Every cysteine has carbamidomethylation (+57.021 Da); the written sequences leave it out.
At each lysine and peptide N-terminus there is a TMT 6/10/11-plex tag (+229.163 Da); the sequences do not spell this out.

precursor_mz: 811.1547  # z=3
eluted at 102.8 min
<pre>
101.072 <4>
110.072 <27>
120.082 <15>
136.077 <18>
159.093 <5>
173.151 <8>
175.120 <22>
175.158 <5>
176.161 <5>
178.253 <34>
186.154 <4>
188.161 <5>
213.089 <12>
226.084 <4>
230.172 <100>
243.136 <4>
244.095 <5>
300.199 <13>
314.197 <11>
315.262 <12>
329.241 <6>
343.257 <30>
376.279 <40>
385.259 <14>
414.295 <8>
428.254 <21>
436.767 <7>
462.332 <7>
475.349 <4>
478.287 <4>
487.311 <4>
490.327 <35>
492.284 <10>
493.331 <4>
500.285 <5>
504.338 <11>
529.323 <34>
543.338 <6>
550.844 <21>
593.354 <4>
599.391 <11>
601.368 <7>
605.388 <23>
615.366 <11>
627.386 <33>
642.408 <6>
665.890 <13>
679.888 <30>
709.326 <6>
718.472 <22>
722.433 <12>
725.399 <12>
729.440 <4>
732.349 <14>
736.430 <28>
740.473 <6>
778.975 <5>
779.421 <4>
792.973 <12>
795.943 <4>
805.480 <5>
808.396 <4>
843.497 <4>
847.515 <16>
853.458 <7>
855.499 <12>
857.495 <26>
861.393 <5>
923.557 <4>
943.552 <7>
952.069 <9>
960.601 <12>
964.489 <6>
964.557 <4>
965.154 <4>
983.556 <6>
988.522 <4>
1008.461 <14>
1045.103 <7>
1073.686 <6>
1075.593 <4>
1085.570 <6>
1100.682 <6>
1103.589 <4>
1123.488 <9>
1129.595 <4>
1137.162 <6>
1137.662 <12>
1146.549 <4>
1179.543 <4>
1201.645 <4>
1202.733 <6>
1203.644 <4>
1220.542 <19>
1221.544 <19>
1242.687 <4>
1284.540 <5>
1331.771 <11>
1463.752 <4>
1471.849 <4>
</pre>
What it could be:
1. IADVKDEELLELTQK (confidence 0.99)
Mods: only the fixed ones; Chemical formula: C100[13C]12H190N21[15N]3O34; Calculated monoisotopic mass: 2430.4190 Da; Error: +9.6 ppm; Protein: Nucleotide sugar dehydrogenase (Dhaf_4504, B8FWK7); Residues: 72-86; Protein's organism: Desulfitobacterium hafniense; Cleavage: one end was not made by the enzyme; Order not fixed by the main ion series: V4-K5
Annotated peaks: 230.172 (whole tag); 376.279 (y1); 529.323 (b3); 343.257 (b1); 679.888 (b8^2); 736.430 (b9^2); 857.495 (b11^2); 605.388 (y3); 718.472 (y4); 550.844 (b6^2); 847.515 (y5); 960.601 (y6); 315.262 (a1); 792.973 (b10^2); 504.338 (y2); 615.366 (b7^2); 1331.771 (y9); 952.069 (y12^2); 414.295 (b2); 1045.103 (y14^2); 943.552 (y12-17^2); 1100.682 (b6); 1073.686 (y7); 1202.733 (y8); 805.480 (prec-17^3); 487.311 (y2-17); 101.072 (imm. Q); 964.557 (b13^2); 593.354 (y8-17^2); 1471.849 (b9); 493.331 (b5^2)

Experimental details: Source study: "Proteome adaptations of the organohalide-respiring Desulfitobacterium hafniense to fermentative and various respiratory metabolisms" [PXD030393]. The sample derives from Desulfitobacterium hafniense DCB-2. Sample conditions: strain: DCB-2; material: cells; extract: OFF-Gel peptide fraction; fraction: 01. Cleaved with trypsin. Spectra were recorded on Orbitrap Fusion Lumos using HCD fragmentation.